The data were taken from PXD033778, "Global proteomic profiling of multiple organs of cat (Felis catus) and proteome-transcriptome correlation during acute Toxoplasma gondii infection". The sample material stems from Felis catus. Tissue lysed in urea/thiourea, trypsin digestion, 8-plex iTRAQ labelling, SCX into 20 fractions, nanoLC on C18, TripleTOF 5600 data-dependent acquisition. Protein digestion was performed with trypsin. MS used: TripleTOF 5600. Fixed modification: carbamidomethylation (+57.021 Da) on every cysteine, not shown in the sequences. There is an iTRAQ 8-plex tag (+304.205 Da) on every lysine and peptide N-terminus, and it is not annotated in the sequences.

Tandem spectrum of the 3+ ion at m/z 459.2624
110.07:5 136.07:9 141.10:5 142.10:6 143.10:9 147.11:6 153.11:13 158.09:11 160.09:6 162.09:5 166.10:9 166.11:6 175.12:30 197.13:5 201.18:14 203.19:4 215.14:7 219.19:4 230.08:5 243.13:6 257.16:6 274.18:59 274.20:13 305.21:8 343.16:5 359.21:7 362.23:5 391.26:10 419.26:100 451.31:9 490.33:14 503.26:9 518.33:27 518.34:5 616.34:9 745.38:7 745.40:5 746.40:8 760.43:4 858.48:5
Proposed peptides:
1. NVLELNDVR	high, 90%
Formula: C52[13C]7H102N17[15N]O19 | Calculated mass: 1374.7774 Da | Explained intensity: 63% | Cleavages seen: 7 of 8 | Organism: Felis catus | Order taken from the database: N6-D7
Explained peaks: y1 = 175.12; y2 = 274.18; y4 = 503.26; y5 = 616.34; y6 = 745.38; y7 = 858.48; b1 = 419.26; b2 = 518.33; y1-17 = 158.09; y2-17 = 257.16; a1 = 391.26; a2 = 490.33; internal ND = 230.08; internal LE = 243.13; internal LND = 343.16